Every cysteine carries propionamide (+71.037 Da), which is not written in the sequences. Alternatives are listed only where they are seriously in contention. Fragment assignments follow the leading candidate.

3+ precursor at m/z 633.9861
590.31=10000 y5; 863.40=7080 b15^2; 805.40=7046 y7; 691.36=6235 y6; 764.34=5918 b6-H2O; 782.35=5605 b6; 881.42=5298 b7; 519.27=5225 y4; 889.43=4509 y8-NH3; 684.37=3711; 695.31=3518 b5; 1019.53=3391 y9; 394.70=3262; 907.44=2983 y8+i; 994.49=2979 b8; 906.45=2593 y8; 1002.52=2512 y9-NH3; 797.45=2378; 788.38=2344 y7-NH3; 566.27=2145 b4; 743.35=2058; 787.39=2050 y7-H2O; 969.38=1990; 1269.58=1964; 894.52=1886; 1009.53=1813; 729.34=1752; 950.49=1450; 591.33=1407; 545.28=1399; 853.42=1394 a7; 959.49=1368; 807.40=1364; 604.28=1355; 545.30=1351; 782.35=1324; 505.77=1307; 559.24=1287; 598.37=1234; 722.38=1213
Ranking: {"HIEWESVLTNTAGCLR": "99%"}
PTMs: only the fixed ones; Matched intensity: 69%; Bond coverage: 10 of 15; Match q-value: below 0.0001; Protein's organism: Homo sapiens; Residues whose order the peaks leave open: H1-W4, G13-L15

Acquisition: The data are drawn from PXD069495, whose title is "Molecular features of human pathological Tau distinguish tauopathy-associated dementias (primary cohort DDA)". The sample derives from Homo sapiens. The sample: material: cerebral cortex; clinical group: chronic traumatic encephalopathy; extract: sarkosyl-insoluble fraction. Proteins were proteolysed with trypsin. Note that the instrument was timsTOF Pro.